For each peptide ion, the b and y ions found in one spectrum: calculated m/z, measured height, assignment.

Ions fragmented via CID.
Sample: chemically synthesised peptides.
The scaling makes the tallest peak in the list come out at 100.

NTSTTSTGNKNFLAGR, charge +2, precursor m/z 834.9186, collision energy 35
{232.140, 1} "y2"
{303.130, 12} "b3"
{303.178, 12} "y3"
{404.178, 2} "b4"
{416.262, 15} "y4"
{460.259, 4} "y8++"
{505.225, 3} "b5"
{539.294, 11} "y10++"
{563.330, 26} "y5"
{582.810, 12} "y11++"
{592.257, 1} "b6"
{627.291, 1} "b12++"
{633.333, 31} "y12++"
{677.373, 48} "y6"
{683.833, 39} "b13++"
{683.857, 39} "y13++"
{693.305, 2} "b7"
{719.352, 6} "b14++"
{727.373, 100} "y14++"
{750.326, 3} "b8"
{777.897, 45} "y15++"
{805.468, 30} "y7"
{864.369, 3} "b9"
{919.511, 22} "y8"
{976.532, 76} "y9"
{992.464, 5} "b10"
{1077.580, 53} "y10"
{1106.507, 6} "b11"
{1164.612, 68} "y11"
{1253.576, 8} "b12"
{1265.660, 36} "y12"
{1366.660, 26} "b13"
{1366.707, 26} "y13"
{1437.697, 8} "b14"
{1453.739, 9} "y14"
{1494.718, 2} "b15"
{1554.787, 1} "y15"

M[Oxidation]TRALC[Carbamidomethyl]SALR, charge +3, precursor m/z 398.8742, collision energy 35
{175.119, 5} "y1"
{180.124, 1} "y3++"
{203.099, 1} "b3++"
{223.640, 9} "y4++"
{238.618, 1} "b4++"
{249.090, 11} "b2"
{288.203, 20} "y2"
{295.160, 25} "b5++"
{303.655, 30} "y5++"
{359.240, 22} "y3"
{360.197, 10} "y6++"
{375.175, 36} "b6++"
{395.716, 1} "y7++"
{405.191, 1} "b3"
{418.691, 6} "b7++"
{446.272, 100} "y4"
{454.210, 4} "b8++"
{473.766, 22} "y8++"
{476.229, 8} "b4"
{510.752, 1} "b9++"
{524.290, 17} "y9++"
{589.313, 17} "b5"
{606.303, 31} "y5"
{719.387, 1} "y6"
{749.343, 2} "b6"
{790.424, 1} "y7"
{836.375, 1} "b7"
{907.412, 1} "b8"

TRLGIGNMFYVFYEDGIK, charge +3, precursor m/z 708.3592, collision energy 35
{258.156, 3} "b2"
{260.197, 2} "y2"
{271.176, 1} "b5++"
{281.148, 1} "y5++"
{299.687, 1} "b6++"
{317.218, 5} "y3"
{362.679, 2} "y6++"
{371.240, 2} "b3"
{422.229, 9} "b8++"
{428.262, 2} "b4"
{432.245, 12} "y4"
{436.213, 10} "y7++"
{485.748, 17} "y8++"
{495.763, 15} "b9++"
{541.346, 9} "b5"
{561.288, 31} "y5"
{567.279, 16} "y9++"
{577.295, 47} "b10++"
{598.367, 3} "b6"
{626.829, 45} "b11++"
{640.814, 12} "y10++"
{712.410, 4} "b7"
{724.351, 60} "y6"
{763.355, 6} "y12++"
{781.895, 26} "b13++"
{843.451, 15} "b8"
{846.416, 17} "b14++"
{848.408, 3} "y14++"
{871.420, 100} "y7"
{876.919, 4} "y15++"
{933.461, 5} "y16++"
{970.488, 47} "y8"
{990.519, 38} "b9"
{1011.511, 1} "y17++"
{1133.551, 24} "y9"
{1153.582, 11} "b10"
{1252.651, 5} "b11"
{1280.620, 4} "y10"
{1399.719, 1} "b12"
{1411.660, 1} "y11"
{1582.725, 1} "y13"